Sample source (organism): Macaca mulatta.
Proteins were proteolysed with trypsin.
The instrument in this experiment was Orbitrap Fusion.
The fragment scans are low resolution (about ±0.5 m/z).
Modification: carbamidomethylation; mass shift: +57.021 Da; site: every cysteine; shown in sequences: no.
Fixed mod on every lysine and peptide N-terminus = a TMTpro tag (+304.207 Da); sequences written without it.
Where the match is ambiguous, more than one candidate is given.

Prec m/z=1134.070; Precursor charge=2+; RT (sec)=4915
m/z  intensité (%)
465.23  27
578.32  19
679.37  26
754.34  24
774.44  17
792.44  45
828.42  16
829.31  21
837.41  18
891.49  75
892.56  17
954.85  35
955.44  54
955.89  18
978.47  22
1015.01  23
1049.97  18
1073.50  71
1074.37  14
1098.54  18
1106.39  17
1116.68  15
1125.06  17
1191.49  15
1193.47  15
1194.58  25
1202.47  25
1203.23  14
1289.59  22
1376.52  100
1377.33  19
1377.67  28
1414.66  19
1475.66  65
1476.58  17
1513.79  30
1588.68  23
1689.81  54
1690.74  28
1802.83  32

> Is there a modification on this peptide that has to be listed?
No.

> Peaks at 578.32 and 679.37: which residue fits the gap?
The gap amounts to 101.05; the matching residue is threonine (T) at residue mass 101.05.

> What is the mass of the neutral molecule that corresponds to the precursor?
(m/z − 1.00728) × 2 = 2266.125 Da.

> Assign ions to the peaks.
  465.23 b1
  578.32 b2
  679.37 b3
  754.34 y7
  774.44 b4-H2O
  792.44 b4
  891.49 b5
  892.56 b5 13C
  978.47 b6
  1073.50 y10
  1074.37 y10 13C
  1125.06 precursor-H2O(2+)
  1194.58 b8
  1202.47 y11
  1289.59 y12
  1376.52 y13
  1377.33 y13 13C
  1414.66 b10
  1475.66 y14
  1476.58 y14 13C
  1513.79 b11
  1588.68 y15
  1689.81 y16
  1690.74 y16 13C
  1802.83 y17

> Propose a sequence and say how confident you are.
  CITLVSSEGYVSSNYAGR	0.99